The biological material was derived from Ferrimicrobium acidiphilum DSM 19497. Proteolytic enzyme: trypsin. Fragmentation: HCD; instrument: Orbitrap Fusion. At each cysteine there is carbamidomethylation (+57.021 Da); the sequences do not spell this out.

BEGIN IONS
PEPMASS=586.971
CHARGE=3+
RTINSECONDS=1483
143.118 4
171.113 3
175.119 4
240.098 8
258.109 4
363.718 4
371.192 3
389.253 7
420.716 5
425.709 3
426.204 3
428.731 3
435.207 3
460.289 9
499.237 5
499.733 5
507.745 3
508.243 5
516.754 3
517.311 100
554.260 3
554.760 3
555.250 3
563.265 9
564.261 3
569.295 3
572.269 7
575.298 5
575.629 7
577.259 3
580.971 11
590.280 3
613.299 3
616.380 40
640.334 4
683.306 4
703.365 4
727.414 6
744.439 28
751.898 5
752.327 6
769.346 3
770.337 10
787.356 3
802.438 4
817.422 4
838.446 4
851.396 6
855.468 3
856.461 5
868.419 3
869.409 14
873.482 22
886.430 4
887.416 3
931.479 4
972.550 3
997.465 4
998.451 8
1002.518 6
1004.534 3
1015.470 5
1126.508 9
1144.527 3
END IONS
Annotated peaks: {"175.119": "y(1)", "240.098": "b(2)-H2O", "258.109": "b(2)", "363.718": "y(7)-H2O²⁺", "389.253": "y(3)", "428.731": "y(8)-NH3²⁺", "435.207": "b(8)-NH3²⁺", "460.289": "y(4)", "499.237": "b(9)-H2O²⁺", "508.243": "b(9)²⁺", "517.311": "y(5)", "554.260": "b(5)-H2O", "563.265": "b(10)-H2O²⁺", "572.269": "b(5)", "580.971": "prec-H2O³⁺", "616.380": "y(6)", "683.306": "b(6)-NH3", "727.414": "y(7)-NH3", "744.439": "y(7)", "769.346": "b(7)-H2O", "770.337": "b(7)-NH3", "787.356": "b(7)", "855.468": "y(8)-H2O", "856.461": "y(8)-NH3", "868.419": "b(8)-H2O", "869.409": "b(8)-NH3", "873.482": "y(8)", "886.430": "b(8)", "972.550": "y(9)", "997.465": "b(9)-H2O", "998.451": "b(9)-NH3", "1015.470": "b(9)", "1126.508": "b(10)-NH3"}
Sequences that fit: {"QQ[Deamidated]AKDQSVEQVGATLR": "80%", "QQAKDQ[Deamidated]SVEQVGATLR": "15%"}
The peaks do not settle the modification site.
Protein match: Ketol-acid reductoisomerase (NADP(+)) (ilvC, A0A0D8FW30)
Organism: Ferrimicrobium acidiphilum